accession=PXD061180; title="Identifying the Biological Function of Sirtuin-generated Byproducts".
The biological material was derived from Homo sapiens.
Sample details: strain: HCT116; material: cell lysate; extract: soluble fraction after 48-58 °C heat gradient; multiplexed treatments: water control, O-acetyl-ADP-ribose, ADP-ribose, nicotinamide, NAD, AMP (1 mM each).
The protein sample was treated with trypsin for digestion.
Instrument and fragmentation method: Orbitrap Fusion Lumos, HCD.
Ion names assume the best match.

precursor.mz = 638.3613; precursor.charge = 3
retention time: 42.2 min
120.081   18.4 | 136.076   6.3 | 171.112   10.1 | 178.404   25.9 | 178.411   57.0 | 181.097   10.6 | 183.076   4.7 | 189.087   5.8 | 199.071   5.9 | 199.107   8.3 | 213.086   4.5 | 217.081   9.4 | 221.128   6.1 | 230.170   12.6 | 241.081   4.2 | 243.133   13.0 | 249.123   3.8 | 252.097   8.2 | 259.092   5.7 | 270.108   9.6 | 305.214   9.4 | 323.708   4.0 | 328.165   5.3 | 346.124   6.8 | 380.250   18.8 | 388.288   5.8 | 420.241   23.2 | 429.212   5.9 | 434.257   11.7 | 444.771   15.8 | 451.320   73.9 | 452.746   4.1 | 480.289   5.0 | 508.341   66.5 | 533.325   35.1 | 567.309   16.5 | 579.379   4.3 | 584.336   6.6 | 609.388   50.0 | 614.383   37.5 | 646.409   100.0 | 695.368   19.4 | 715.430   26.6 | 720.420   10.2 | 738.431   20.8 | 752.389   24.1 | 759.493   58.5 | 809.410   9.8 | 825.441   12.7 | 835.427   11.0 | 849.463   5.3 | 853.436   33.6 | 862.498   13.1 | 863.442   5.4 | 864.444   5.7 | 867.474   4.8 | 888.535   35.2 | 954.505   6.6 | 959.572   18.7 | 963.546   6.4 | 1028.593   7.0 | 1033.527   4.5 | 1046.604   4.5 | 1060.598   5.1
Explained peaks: SE-CO internal at 189.087 | SE-H2O internal at 199.071 | SE internal at 217.081 | EE-H2O internal at 241.081 | LE internal at 243.133 | EE internal at 259.092 | cleaved tag at 305.214 | SEE internal at 346.124 | b1 at 434.257 | y1 at 451.320 | y2 at 508.341 | b2 at 533.325 | y3 at 609.388 | b3 at 646.409 | y4-H2O at 720.420 | y4 at 738.431 | b4 at 759.493 | y5-H2O at 849.463 | y5 at 867.474 | b5 at 888.535 | y6 at 954.505 | b6 at 959.572 | b7-H2O at 1028.593 | b7 at 1046.604
Peptide call: (tmtpro)-EVLLEASEETGK(tmtpro) (high, 99%)
Monoisotopic mass: 1912.0650 Da | Error: -1.5 ppm | Share of listed intensity explained: 52% | Protein: Unconventional prefoldin RPB5 interactor 1 (URI1, O94763) | Protein's organism: Homo sapiens | Residues whose order the peaks leave open: none